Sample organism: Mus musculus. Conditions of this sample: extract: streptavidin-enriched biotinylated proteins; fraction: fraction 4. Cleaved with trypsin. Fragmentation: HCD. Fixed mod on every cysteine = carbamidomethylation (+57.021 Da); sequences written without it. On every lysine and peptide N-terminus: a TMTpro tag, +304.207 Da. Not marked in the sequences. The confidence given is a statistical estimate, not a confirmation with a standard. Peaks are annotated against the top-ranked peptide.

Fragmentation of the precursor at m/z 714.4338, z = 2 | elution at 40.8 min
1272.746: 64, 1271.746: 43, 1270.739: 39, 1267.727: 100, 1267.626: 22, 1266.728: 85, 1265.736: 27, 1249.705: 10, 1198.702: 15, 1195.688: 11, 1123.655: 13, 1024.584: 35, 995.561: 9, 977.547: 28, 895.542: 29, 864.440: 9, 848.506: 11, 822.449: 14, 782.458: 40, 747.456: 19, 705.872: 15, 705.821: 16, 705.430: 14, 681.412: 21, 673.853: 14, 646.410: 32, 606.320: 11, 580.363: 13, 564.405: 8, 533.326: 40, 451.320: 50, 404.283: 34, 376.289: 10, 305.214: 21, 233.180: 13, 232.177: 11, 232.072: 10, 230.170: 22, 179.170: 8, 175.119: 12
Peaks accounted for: {"451.320": "y1 +K", "580.363": "y2 +E", "681.412": "y3 +T", "782.458": "y4 +T", "895.542": "y5 +I", "1024.584": "y6 +E", "404.283": "b1 +V", "533.326": "b2 +E", "646.410": "b3 +I", "747.456": "b4 +T", "848.506": "b5 +T", "977.547": "b6 +E", "376.289": "a1", "705.430": "precursor-H2O++", "305.214": "intact tag"}
Putative peptide: VEITTEK (50%); VELTTEK (50%)
The sequence fits with Ile and with Leu.